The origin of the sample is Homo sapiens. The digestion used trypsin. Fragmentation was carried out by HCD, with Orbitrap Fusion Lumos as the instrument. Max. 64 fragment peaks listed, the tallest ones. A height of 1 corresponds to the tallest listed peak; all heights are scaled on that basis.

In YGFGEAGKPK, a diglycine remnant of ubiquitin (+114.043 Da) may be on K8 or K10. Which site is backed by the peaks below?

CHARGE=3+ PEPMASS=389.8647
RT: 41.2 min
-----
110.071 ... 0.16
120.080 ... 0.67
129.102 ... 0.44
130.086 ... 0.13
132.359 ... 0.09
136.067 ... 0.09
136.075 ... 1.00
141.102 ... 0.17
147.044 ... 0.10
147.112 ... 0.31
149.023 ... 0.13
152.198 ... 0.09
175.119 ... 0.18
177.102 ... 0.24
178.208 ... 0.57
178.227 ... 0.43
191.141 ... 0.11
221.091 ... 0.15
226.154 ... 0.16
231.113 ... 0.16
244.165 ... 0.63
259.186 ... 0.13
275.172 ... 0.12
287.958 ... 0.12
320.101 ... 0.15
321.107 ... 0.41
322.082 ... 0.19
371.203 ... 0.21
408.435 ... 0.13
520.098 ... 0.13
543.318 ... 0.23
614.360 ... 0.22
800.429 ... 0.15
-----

Fits K8, not K10: y1 at 147.112 and y2 at 244.165. The site is K8, that is, YGFGEAGK(gg)PK.

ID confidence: near certain, 99%
Peak assignments: 120.080 (imm F), 129.102 (y1-H2O), 130.086 (y1-NH3), 136.075 (imm Y), 147.112 (y1), 221.091 (b2), 226.154 (y2-H2O), 244.165 (y2), 371.203 (int. AGK(gg)), 543.318 (y4), 614.360 (y5), 800.429 (y7)